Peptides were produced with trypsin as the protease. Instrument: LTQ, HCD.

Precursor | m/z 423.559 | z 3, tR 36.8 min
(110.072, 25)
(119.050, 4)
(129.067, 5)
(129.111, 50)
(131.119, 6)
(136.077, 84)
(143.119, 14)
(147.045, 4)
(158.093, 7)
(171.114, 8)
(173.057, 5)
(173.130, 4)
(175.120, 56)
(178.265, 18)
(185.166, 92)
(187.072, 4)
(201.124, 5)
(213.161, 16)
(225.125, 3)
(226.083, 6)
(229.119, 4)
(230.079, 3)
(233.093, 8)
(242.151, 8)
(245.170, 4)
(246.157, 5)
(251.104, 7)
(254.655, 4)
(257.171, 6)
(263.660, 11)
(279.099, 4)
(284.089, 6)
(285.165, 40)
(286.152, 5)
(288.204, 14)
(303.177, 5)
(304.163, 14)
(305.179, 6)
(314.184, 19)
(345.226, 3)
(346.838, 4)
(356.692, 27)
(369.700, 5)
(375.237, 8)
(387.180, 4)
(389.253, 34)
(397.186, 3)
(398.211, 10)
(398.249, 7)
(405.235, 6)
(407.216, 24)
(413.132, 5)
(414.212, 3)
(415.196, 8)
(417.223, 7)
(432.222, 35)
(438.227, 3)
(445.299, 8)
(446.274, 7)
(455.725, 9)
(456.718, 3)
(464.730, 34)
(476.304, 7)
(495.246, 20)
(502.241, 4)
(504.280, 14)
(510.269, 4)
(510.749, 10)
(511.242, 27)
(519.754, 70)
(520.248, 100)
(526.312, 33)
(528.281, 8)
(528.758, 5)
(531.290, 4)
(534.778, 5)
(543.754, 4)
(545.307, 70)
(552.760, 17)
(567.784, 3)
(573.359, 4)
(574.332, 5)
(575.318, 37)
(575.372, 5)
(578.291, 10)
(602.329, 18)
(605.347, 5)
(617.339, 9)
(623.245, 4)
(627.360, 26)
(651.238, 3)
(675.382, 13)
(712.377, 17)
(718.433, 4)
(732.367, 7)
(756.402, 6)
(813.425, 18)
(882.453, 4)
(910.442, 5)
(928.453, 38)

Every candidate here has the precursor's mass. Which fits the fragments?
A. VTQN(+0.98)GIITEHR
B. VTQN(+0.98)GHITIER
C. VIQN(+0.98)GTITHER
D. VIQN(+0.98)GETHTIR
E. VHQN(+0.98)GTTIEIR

Answer: D

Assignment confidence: high
Peak assignments:
- 110.072: Imm-H
- 158.093: y1-NH3+
- 173.057: N(+0.98)G internal
- 175.120: y1+
- 185.166: a2+
- 187.072: GE internal
- 213.161: b2+
- 242.151: IQ internal
- 254.655: y4-H2O++
- 263.660: y4++
- 288.204: y2+
- 305.179: y5-H2O++
- 314.184: y5++
- 369.700: y6-H2O++
- 389.253: y3+
- 398.211: y7-H2O++
- 407.216: y7++
- 455.725: y8-H2O++
- 464.730: y8++
- 519.754: y9-H2O++
- 520.248: y9-NH3++
- 526.312: y4+
- 528.758: y9++
- 627.360: y5+
- 756.402: y6+
- 813.425: y7+
- 910.442: y8-H2O+
- 928.453: y8+